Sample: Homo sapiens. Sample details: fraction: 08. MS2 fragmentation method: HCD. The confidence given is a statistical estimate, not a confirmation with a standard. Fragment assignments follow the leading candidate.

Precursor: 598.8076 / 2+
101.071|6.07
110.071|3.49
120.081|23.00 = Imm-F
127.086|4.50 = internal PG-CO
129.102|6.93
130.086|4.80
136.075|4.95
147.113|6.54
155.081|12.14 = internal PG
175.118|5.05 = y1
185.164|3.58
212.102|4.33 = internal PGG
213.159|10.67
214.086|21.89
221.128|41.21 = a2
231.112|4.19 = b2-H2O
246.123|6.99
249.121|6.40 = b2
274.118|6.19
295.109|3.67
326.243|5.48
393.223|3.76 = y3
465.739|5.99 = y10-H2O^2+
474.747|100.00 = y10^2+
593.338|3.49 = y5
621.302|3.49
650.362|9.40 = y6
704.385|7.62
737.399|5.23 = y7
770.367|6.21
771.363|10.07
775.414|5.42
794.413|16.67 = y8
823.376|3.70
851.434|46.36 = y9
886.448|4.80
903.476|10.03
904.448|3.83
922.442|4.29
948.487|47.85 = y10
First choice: TFPGGSGTVFAR, probability 0.99
PTMs: none | Chemical formula: C54H81N15O16 | Theoretical neutral mass: 1195.5986 Da | Mass error: +1.7 ppm | Explained intensity: 69% | Cleavages seen: 8 of 11 | Protein match: Polypeptide N-acetylgalactosaminyltransferase 2 (GALNT2, Q10471) | Location: 368-379 | Protein's organism: Homo sapiens | Measured neutral mass: 1195.601 Da | Residues whose order the peaks leave open: T1-F2, T8-V9, F10-A11